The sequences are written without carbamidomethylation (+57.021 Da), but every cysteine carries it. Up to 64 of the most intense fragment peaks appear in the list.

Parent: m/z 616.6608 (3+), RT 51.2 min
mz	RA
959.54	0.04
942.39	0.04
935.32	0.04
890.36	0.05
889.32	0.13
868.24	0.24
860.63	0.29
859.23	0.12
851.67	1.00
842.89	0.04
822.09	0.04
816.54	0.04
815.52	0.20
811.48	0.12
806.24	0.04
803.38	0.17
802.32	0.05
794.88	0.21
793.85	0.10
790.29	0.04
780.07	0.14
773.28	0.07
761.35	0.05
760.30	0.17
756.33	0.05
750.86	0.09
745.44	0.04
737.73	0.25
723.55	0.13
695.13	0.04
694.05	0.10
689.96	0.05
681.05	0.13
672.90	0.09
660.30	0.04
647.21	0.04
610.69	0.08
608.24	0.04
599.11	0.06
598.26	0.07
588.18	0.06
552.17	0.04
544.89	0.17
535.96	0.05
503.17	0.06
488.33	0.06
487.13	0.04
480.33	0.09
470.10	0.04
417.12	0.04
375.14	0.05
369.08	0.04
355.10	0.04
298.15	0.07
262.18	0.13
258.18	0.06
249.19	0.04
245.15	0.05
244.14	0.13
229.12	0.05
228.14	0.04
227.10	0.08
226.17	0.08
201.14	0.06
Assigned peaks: 262.18 = y2, 375.14 = y3, 660.30 = y5, 773.28 = y6, 959.54 = y7, 544.89 = y8²⁺, 811.48 = y12²⁺, 868.24 = y13²⁺, 760.30 = b6, 889.32 = b7, 672.90 = b10²⁺, 737.73 = b11²⁺, 793.85 = b12²⁺, 851.67 = b13²⁺, 244.14 = y2-H2O, 487.13 = y4-NH3, 756.33 = y6-NH3, 480.33 = y7²⁺ or b4-H2O, 610.69 = parent-H2O³⁺, 761.35 = b6 13C, 890.36 = b7 13C
Top hit: ILDRFDEWIREIDK (prob. 0.99)
Chemical formula: C84H130N22O25
Theoretical neutral mass: 1846.9577 Da
Explained intensity: 49%
Bonds covered: 10 of 13
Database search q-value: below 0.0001
Source protein: Prephenate dehydrogenase (tyrA, P20692)

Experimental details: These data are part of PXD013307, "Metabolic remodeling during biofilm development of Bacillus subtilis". Sample from Bacillus subtilis subsp. subtilis NCIB 3610 = ATCC 6051 = DSM 10. Sample details: strain: NCIB 3610; material: pellicle biofilm cells; time: 28 h. The sample was digested using trypsin. MS/MS fragmentation: HCD. Fragment masses are of low resolution, good to about 0.5 m/z.